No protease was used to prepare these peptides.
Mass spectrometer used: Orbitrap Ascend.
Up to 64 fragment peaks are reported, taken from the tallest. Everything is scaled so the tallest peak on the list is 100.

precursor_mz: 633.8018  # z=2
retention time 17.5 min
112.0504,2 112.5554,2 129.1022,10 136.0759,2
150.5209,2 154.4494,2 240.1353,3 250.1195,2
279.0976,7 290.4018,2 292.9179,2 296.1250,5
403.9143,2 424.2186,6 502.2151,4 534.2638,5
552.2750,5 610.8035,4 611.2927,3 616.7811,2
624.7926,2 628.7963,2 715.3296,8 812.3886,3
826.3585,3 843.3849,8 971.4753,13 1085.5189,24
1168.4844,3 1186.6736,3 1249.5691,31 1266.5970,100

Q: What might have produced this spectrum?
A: KEEDNVQKNY 99%

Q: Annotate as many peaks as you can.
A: {"296.13": "y2+", "424.22": "y3+", "552.28": "y4+", "502.22": "b4+", "715.33": "b6+", "843.38": "b7+", "971.48": "b8+", "1085.52": "b9+", "279.10": "y2-NH3+", "240.14": "b2-H2O+", "826.36": "b7-NH3+", "534.26": "b9-H2O++", "624.79": "p-H2O++", "1266.60": "p+", "136.08": "imm Y"}